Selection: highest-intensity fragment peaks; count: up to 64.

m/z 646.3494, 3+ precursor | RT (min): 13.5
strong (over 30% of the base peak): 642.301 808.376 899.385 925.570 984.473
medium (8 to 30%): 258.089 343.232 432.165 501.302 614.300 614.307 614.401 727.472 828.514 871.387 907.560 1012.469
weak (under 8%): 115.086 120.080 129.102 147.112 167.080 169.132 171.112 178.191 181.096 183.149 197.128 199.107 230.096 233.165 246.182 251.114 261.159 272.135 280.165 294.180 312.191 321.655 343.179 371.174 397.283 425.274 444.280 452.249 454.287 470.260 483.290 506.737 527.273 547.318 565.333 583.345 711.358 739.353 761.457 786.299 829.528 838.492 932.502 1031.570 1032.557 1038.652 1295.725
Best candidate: DRC[Carbamidomethyl]PLPC[Carbamidomethyl]IPTLIGTPVK
Estimated confidence: near certain
Molecular formula: C85H145N23O24S2
Monoisotopic mass: 1936.0274 Da
Intensity explained: 80%
Bond coverage: 13 of 16
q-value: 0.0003
Ions assigned:
925.570 y9
899.385 b7
642.301 b5
984.473 a8
1012.469 b8
871.387 a7
343.232 y3
727.472 y7
907.560 y9-H2O
432.165 b3
258.089 internal-C[Carbamidomethyl]P
614.307 a5
501.302 y5
828.514 y8
230.096 internal-C[Carbamidomethyl]P-CO
1038.652 y10
312.191 internal-IPT
199.107 internal-PT
294.180 internal-IPT-H2O
739.353 b6
171.112 internal-IG
181.096 internal-PT-H2O
483.290 y5-H2O
1295.725 y12
711.358 a6
583.345 internal-PTLIGT
147.112 y1
444.280 y4
321.655 b5²⁺
371.174 internal-C[Carbamidomethyl]PL
169.132 internal-PV-CO
425.274 internal-IPTL
272.135 b2
129.102 y1-H2O
197.128 internal-PV
506.737 b8²⁺
527.273 internal-RC[Carbamidomethyl]PL
246.182 y2
454.287 y9-H2O²⁺

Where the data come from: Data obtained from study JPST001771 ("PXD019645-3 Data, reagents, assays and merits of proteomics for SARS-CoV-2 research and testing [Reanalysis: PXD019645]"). Experimental condition: material: cells. The proteins were cleaved with trypsin. Acquisition instrument: Orbitrap Fusion Lumos.